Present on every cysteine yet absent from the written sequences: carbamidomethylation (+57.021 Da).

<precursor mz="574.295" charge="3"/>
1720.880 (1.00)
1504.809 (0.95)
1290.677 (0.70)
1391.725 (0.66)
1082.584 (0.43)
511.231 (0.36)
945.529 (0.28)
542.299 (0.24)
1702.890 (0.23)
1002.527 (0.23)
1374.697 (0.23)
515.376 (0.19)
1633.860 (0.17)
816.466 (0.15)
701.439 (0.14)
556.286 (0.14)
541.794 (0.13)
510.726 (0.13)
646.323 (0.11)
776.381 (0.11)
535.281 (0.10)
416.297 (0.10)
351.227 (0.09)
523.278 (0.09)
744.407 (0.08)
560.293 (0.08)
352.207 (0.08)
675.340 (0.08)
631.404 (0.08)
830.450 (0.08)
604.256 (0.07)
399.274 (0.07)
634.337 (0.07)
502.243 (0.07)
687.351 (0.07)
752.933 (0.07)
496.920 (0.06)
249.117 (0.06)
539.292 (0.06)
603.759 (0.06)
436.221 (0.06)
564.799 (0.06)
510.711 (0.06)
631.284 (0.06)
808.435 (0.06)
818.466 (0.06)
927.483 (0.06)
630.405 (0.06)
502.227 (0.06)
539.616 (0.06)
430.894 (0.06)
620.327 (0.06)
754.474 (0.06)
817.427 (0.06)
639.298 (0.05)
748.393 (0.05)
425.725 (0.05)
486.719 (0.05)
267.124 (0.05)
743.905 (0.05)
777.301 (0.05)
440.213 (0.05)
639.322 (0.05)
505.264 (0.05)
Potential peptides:
* SELTHAHEDADVKLR - 99%
Modifications: none | Elemental formula: C72H117N23O26 | Calculated mass: 1719.8540 Da | Bonds covered: 11 of 14
Peak annotations: 351.227 = y6 2+, 399.274 = y3-NH3, 416.297 = y3, 510.726 = b9 2+, 515.376 = y4, 541.794 = y9 2+, 603.759 = b11 2+, 604.256 = b11 2+ isotope, 630.405 = y5, 639.322 = b6, 687.351 = y12-H2O 2+, 701.439 = y6, 743.905 = y13-H2O 2+, 744.407 = y13-NH3 2+, 776.381 = b7, 808.435 = y14-H2O 2+, 816.466 = y7, 817.427 = y14 2+, 927.483 = y8-H2O, 945.529 = y8, 1082.584 = y9, 1290.677 = y11, 1374.697 = y12-NH3, 1391.725 = y12, 1504.809 = y13, 1633.860 = y14, 1720.880 = precursor

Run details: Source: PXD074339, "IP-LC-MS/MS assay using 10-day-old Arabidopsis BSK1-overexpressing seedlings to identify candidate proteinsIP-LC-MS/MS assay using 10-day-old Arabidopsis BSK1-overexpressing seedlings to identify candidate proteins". Species sampled: Arabidopsis thaliana. Proteolytic enzyme: trypsin. Measured on timsTOF Pro (CID).